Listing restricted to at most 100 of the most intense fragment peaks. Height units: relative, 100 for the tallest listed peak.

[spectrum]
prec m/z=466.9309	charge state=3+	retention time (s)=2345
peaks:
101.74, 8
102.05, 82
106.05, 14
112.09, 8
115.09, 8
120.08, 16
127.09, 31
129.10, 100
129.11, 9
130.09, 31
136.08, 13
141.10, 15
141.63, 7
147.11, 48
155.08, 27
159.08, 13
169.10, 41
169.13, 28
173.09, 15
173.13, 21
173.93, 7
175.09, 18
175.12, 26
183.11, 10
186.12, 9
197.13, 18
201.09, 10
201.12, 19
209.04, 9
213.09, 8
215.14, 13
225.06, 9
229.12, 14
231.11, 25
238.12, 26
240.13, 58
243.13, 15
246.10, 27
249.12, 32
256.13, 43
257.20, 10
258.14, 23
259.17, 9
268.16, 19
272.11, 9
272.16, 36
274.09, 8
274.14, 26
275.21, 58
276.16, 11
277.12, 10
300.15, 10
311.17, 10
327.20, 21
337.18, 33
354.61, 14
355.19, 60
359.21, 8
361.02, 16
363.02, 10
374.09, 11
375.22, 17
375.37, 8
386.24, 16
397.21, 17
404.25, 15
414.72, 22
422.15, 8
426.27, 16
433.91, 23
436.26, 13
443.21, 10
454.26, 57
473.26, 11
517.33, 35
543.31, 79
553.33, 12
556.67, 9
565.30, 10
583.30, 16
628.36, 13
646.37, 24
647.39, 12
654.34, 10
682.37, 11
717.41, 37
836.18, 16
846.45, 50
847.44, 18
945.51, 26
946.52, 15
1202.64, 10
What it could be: {"VPGTVVEAELEKK": 0.98}
Modifications: none | Elemental formula: C62H107N15O21 | Matched intensity: 55% | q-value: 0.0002 | Measured neutral mass: 1397.771 Da
Labelled peaks: imm(E) 102.05 | y1-H2O 129.10 | y1-NH3 130.09 | y1 147.11 | a2 169.13 | b2 197.13 | int PGT-H2O 238.12 | int GTV-H2O 240.13 | int PGT 256.13 | y2-H2O 257.20 | int GTV 258.14 | y4++ 259.17 | y2 275.21 | int VEA 300.15 | a4 327.20 | b4-H2O 337.18 | b4 355.19 | y6++ 359.21 | y3-H2O 386.24 | y3 404.25 | y7-H2O++ 414.72 | a5 426.27 | y12+++ 433.91 | b5-H2O 436.26 | int EAEL 443.21 | b5 454.26 | y8++ 473.26 | y4 517.33 | b6 553.33 | int PGTVVE 583.30 | y5-H2O 628.36 | y5 646.37 | b7 682.37 | y6 717.41 | y7 846.45 | y8 945.51 | y11 1202.64

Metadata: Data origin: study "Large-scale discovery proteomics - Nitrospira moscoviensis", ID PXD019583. Sample origin: Nitrospira moscoviensis. Experimental condition: run type: fraction series; strain: M-1; genome: NZ_CP011801.1; material: cells; medium: NOB mineral salts medium with nitrite; setting: membrane bioreactor, steady state; extract: soluble protein fraction, high pH reversed-phase fractionated; fraction: high pH fraction 2. The peptides result from digestion with trypsin. Note that the instrument was Q Exactive.